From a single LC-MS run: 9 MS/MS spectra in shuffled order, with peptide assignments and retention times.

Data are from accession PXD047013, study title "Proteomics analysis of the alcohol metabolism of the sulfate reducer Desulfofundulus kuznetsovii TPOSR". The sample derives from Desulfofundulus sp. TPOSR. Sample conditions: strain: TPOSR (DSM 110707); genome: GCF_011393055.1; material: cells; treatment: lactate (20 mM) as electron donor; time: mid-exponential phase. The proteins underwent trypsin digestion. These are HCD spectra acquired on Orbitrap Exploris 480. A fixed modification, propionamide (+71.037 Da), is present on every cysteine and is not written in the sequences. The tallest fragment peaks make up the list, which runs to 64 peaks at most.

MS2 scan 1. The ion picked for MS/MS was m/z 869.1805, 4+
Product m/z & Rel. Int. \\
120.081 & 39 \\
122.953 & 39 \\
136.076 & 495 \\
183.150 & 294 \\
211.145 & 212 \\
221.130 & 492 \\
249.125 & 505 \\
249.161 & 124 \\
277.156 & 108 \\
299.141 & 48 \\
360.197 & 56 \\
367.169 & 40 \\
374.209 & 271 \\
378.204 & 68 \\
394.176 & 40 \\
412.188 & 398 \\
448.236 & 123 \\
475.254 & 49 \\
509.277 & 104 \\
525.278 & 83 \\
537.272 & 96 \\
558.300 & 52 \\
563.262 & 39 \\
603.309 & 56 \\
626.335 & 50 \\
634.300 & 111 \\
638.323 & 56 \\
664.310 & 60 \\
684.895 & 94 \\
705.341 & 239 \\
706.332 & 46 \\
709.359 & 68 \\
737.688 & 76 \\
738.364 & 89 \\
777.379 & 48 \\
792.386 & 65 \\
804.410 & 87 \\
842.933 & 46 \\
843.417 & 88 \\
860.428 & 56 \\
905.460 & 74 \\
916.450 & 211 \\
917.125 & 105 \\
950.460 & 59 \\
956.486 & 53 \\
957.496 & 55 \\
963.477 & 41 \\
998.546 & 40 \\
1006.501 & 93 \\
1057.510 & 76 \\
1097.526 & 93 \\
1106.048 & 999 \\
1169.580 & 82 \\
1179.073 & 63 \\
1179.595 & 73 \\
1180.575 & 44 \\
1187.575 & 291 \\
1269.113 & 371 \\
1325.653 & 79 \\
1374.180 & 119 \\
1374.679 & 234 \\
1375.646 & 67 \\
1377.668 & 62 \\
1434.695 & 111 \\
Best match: TFYITTPIYYPSDNLHIGHAYTTVAADAMAR (confidence 0.99)
Peaks accounted for: 1106.048 [y(21)^2+] | 249.125 [b(2)] | 136.076 [imm Y] | 221.130 [a(2)] | 412.188 [b(3)] | 1269.113 [y(23)^2+] | 183.150 [internal PI-CO] | 1187.575 [y(22)^2+] | 374.209 [internal PIY] | 705.341 [y(7)] | 1374.679 [y(25)^2+ M+1] | 211.145 [internal PI] | 916.450 [y(25)^3+] | 249.161 [internal YI-CO] | 448.236 [y(4)] | 1374.180 [y(25)^2+] | 634.300 [y(6)] | 1434.695 [y(14)] | 277.156 [internal YI] | 537.272 [internal PIYY] | 1097.526 [y(21)-NH3^2+] | 1006.501 [y(10)] | 804.410 [y(8)] | 525.278 [b(4)] | 1169.580 [y(11)] | 1325.653 [y(24)^2+] | 1057.510 [y(20)^2+] | 737.688 [y(21)^3+] | 905.460 [y(9)] | 709.359 [b(6)-H2O] | 378.204 [internal YIT] | 1179.073 [y(22)-NH3^2+] | 1377.668 [y(13)] | 664.310 [internal PSDNLH] | 360.197 [internal YIT-H2O] | 956.486 [y(18)^2+] | 626.335 [b(5)] | 842.933 [y(16)^2+] | 394.176 [b(3)-H2O] | 120.081 [imm F] | 563.262 [y(5)]
RT (min): 38.1

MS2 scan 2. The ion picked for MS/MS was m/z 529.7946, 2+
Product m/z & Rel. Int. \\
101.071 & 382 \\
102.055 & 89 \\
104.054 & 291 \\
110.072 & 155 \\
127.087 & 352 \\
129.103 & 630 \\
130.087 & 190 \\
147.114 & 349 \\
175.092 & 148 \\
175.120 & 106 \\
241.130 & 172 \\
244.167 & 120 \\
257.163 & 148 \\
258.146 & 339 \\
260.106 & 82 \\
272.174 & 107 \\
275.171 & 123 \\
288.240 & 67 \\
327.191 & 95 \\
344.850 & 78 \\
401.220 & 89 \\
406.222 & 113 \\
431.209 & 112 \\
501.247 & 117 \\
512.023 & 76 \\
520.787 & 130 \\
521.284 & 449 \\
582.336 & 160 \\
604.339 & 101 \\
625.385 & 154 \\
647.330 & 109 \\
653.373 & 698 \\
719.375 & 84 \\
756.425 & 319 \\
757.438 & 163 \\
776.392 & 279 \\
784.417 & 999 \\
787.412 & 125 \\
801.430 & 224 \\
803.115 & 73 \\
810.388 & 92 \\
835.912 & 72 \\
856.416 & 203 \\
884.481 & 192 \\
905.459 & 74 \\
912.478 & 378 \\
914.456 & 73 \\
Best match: TRPNLAMQK (confidence 0.98)
Peaks accounted for: 784.417 [b(7)] | 653.373 [b(6)] | 129.103 [y(1)-H2O] | 521.284 [p-NH3^2+] | 101.071 [imm Q] | 912.478 [b(8)] | 147.114 [y(1)] | 258.146 [y(2)-NH3] | 756.425 [a(7)] | 104.054 [imm M] | 801.430 [y(7)] | 884.481 [a(8)] | 130.087 [y(1)-NH3] | 241.130 [b(2)-NH3] | 582.336 [b(5)] | 257.163 [y(2)-H2O] | 520.787 [p-H2O^2+] | 275.171 [y(2)] | 327.191 [b(6)^2+] | 401.220 [y(7)^2+] | 260.106 [internal MQ]
RT (min): 12.1

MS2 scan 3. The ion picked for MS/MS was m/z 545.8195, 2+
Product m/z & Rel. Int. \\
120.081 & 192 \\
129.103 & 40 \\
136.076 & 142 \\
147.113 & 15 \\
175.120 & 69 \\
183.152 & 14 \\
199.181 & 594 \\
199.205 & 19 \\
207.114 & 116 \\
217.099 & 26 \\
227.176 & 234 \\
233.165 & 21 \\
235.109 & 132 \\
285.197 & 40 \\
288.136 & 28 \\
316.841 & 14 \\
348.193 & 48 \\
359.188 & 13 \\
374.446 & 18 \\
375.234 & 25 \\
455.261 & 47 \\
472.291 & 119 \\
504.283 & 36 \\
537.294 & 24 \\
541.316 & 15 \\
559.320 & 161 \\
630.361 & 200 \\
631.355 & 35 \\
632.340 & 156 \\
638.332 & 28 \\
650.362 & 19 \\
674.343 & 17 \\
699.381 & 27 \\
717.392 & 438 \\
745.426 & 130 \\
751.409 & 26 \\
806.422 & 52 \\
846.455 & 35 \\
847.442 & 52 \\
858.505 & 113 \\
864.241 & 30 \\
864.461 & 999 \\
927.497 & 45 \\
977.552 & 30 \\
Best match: LIFSASPLSR (confidence 0.99)
Peaks accounted for: 864.461 [y(8)] | 199.181 [a(2)] | 717.392 [y(7)] | 227.176 [b(2)] | 630.361 [y(6)] | 120.081 [imm F] | 559.320 [y(5)] | 235.109 [internal FS] | 472.291 [y(4)] | 207.114 [internal FS-CO] | 175.120 [y(1)] | 847.442 [y(8)-NH3] | 348.193 [internal IFS] | 455.261 [y(4)-NH3] | 846.455 [y(8)-H2O] | 977.552 [y(9)] | 699.381 [y(7)-H2O] | 217.099 [internal FS-H2O] | 375.234 [y(3)] | 541.316 [y(5)-H2O]
RT (min): 30.7

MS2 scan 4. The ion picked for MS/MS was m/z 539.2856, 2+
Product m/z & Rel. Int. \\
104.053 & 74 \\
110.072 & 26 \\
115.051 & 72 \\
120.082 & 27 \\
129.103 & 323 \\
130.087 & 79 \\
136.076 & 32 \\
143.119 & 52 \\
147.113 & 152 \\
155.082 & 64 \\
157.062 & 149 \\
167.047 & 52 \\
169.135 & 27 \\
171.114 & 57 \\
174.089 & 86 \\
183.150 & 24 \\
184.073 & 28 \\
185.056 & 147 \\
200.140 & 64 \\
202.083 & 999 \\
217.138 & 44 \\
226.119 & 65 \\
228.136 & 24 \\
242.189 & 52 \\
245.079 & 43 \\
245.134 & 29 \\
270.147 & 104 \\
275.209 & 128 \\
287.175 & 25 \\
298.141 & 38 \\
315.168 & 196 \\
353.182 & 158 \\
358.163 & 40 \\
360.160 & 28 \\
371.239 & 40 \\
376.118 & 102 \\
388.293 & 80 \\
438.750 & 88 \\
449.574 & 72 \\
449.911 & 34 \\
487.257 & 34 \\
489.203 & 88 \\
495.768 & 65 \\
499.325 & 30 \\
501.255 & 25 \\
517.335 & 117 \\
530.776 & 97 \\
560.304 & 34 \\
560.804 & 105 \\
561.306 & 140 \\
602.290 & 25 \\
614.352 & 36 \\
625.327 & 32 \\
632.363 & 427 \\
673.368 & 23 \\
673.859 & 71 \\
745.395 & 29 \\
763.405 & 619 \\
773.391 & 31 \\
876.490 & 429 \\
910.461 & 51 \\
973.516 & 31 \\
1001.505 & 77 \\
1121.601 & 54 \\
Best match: SNLMDELKK (confidence 0.99)
Peaks accounted for: 202.083 [b(2)] | 763.405 [y(6)] | 876.490 [y(7)] | 632.363 [y(5)] | 129.103 [y(1)-H2O] | 315.168 [b(3)] | 147.113 [y(1)] | 185.056 [b(2)-NH3] | 275.209 [y(2)] | 517.335 [y(4)] | 376.118 [internal MDE] | 530.776 [p-NH3^2+] | 489.203 [internal LMDE] | 438.750 [y(7)^2+] | 174.089 [a(2)] | 388.293 [y(3)] | 130.087 [y(1)-NH3] | 104.053 [imm M] | 495.768 [y(8)^2+] | 200.140 [internal NL-CO] | 242.189 [internal LK] | 217.138 [internal LM-CO] | 245.079 [internal DE] | 358.163 [internal DEL] | 298.141 [b(3)-NH3] | 614.352 [y(5)-H2O] | 487.257 [y(8)-NH3^2+] | 499.325 [y(4)-H2O] | 245.134 [internal LM] | 745.395 [y(6)-H2O] | 184.073 [b(2)-H2O] | 360.160 [internal LMD] | 287.175 [a(3)] | 228.136 [internal NL]
RT (min): 22.4

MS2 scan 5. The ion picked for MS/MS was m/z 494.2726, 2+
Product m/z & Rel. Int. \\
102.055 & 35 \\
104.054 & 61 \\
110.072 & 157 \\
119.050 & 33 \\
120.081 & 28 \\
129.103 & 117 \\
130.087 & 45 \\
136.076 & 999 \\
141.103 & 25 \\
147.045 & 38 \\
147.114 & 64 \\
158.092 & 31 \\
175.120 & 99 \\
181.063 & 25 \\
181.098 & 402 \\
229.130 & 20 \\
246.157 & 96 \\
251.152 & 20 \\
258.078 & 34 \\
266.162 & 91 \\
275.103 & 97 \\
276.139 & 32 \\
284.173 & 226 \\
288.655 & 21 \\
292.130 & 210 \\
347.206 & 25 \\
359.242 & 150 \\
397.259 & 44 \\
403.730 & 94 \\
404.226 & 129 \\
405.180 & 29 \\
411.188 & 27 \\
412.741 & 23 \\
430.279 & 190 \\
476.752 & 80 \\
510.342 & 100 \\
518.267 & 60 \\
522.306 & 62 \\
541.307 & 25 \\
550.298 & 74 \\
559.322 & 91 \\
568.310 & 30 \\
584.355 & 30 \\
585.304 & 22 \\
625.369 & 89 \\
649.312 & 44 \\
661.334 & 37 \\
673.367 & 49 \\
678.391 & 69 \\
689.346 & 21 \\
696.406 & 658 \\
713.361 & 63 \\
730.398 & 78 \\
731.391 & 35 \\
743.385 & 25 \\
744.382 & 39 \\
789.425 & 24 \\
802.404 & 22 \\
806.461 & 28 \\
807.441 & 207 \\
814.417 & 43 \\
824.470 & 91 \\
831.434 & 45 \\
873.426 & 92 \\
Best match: YQADLLHK (confidence 0.90)
Peaks accounted for: 136.076 [imm Y] | 696.406 [y(6)] | 284.173 [y(2)] | 292.130 [b(2)] | 807.441 [y(7)-NH3] | 110.072 [imm H] | 404.226 [y(7)-NH3^2+] | 129.103 [y(1)-H2O] | 510.342 [y(4)] | 275.103 [b(2)-NH3] | 403.730 [y(7)-H2O^2+] | 266.162 [y(2)-H2O] | 824.470 [y(7)] | 625.369 [y(5)] | 678.391 [y(6)-H2O] | 147.114 [y(1)] | 130.087 [y(1)-NH3] | 397.259 [y(3)] | 806.461 [y(7)-H2O] | 412.741 [y(7)^2+] | 251.152 [internal LH]
Apparently also in the isolation window: M(+15.99)KELMTGNEAIAR [z=3] - 175.120 [y(1)] | 246.157 [y(2)] | 276.139 [b(2)] | 359.242 [y(3)] | 405.180 [b(3)] | 430.279 [y(4)] | 518.267 [b(4)] | 559.322 [y(5)] | 649.312 [b(5)] | 673.367 [y(6)] | 831.434 [y(8)]
RT (min): 16.1

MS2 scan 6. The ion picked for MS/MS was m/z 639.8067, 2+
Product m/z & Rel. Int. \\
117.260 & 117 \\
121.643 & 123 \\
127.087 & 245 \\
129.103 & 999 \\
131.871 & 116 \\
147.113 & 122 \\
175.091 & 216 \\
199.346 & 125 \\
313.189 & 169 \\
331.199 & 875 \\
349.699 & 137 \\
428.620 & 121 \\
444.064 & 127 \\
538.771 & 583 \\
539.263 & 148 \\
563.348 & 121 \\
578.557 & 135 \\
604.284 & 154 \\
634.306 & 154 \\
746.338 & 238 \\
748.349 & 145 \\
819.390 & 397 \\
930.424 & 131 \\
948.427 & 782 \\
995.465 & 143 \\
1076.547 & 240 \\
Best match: AMKEANSTDPSK (confidence 0.99)
Peaks accounted for: 129.103 [y(1)-H2O] | 331.199 [y(3)] | 948.427 [b(9)] | 538.771 [y(10)^2+] | 819.390 [y(8)] | 175.091 [a(2)] | 313.189 [y(3)-H2O] | 634.306 [y(6)] | 604.284 [y(11)^2+] | 748.349 [y(7)] | 930.424 [y(9)-H2O] | 147.113 [y(1)]
RT (min): 7.1

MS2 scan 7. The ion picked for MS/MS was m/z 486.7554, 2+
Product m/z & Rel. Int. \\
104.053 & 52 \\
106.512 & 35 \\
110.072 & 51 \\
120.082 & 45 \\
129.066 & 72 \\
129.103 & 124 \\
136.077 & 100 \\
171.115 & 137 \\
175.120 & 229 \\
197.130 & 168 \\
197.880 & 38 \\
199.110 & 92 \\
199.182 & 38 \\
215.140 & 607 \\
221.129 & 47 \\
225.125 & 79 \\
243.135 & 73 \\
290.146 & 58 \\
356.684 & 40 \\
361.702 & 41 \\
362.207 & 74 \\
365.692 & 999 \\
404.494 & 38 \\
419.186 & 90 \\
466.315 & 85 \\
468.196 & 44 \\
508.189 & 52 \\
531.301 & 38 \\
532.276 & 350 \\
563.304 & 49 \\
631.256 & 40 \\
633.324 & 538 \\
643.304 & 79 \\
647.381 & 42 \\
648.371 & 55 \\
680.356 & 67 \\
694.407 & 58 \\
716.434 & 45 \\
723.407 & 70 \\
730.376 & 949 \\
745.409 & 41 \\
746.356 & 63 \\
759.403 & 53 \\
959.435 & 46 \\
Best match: EIPTLEDR (confidence 0.99)
Peaks accounted for: 365.692 [y(6)^2+] | 730.376 [y(6)] | 215.140 [a(2)] | 633.324 [y(5)] | 532.276 [y(4)] | 175.120 [y(1)] | 171.115 [internal PT-CO] | 199.110 [internal PT] | 419.186 [y(3)] | 225.125 [b(2)-H2O] | 243.135 [b(2)] | 290.146 [y(2)] | 356.684 [y(6)-H2O^2+]
RT (min): 21.4

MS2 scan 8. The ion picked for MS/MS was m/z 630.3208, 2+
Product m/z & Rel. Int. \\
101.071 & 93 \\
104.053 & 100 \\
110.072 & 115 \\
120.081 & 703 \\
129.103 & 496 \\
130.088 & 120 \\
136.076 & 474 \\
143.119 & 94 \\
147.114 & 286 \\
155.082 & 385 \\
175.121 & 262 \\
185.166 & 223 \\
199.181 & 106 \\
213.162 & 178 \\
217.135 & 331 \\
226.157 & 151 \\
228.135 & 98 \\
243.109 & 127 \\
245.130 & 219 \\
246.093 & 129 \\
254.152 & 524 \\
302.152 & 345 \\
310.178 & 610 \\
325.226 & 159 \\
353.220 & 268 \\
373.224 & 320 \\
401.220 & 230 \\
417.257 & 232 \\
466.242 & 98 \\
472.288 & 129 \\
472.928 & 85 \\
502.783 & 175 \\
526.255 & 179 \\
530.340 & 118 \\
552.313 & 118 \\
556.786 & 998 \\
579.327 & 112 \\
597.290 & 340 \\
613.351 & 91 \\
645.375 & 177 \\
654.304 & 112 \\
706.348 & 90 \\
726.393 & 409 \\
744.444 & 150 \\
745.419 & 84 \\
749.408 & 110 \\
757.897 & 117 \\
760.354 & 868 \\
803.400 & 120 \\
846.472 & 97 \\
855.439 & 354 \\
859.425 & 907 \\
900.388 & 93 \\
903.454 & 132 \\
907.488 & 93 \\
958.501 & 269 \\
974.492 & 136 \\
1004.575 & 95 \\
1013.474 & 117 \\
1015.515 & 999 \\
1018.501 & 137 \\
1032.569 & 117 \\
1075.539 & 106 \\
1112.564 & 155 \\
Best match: FPGVVYATDYK (confidence 0.99)
Peaks accounted for: 1015.515 [y(9)] | 556.786 [y(10)^2+] | 859.425 [y(7)] | 760.354 [y(6)] | 120.081 [imm F] | 310.178 [y(2)] | 254.152 [internal PGV] | 129.103 [y(1)-H2O] | 136.076 [imm Y] | 155.082 [internal PG] | 302.152 [b(3)] | 597.290 [y(5)] | 217.135 [a(2)] | 373.224 [a(4)] | 147.114 [y(1)] | 958.501 [y(8)] | 353.220 [internal PGVV] | 401.220 [b(4)] | 245.130 [b(2)] | 526.255 [y(4)] | 1112.564 [y(10)] | 130.088 [y(1)-NH3]
RT (min): 28.6

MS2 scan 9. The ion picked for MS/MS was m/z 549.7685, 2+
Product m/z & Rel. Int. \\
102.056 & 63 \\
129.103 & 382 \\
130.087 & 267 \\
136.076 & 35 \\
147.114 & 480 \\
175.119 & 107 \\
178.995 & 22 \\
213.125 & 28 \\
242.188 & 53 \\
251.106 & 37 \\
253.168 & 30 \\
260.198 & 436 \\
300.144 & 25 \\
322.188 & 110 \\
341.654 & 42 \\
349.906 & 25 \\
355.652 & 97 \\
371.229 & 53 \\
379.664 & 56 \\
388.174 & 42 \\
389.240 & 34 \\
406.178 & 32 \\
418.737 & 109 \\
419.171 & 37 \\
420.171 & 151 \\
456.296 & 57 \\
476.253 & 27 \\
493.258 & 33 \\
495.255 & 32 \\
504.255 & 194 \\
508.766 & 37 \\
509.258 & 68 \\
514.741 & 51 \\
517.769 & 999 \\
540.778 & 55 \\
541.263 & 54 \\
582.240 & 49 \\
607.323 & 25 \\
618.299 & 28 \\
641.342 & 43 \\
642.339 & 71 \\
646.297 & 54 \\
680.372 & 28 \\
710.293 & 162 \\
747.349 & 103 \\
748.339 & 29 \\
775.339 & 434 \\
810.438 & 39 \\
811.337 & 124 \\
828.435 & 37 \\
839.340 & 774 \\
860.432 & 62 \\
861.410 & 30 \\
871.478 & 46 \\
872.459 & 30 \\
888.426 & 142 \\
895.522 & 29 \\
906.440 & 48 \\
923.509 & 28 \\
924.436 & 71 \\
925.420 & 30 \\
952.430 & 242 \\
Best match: M(+15.99)DRYQELK (confidence 0.99)
Peaks accounted for: 517.769 [p-CH4SO^2+] | 839.340 [b(6)] | 147.114 [y(1)] | 260.198 [y(2)] | 775.339 [b(6)-CH4SO] | 129.103 [y(1)-H2O] | 130.087 [y(1)-NH3] | 952.430 [b(7)] | 710.293 [b(5)] | 420.171 [b(6)^2+] | 888.426 [b(7)-CH4SO] | 418.737 [y(6)^2+] | 355.652 [b(5)^2+] | 102.056 [imm E] | 541.263 [p-NH3^2+] | 646.297 [b(5)-CH4SO] | 242.188 [y(2)-H2O] | 371.229 [y(3)-H2O] | 582.240 [b(4)] | 419.171 [b(3)] | 136.076 [imm Y] | 389.240 [y(3)] | 680.372 [y(5)] | 476.253 [y(7)^2+]
RT (min): 11.8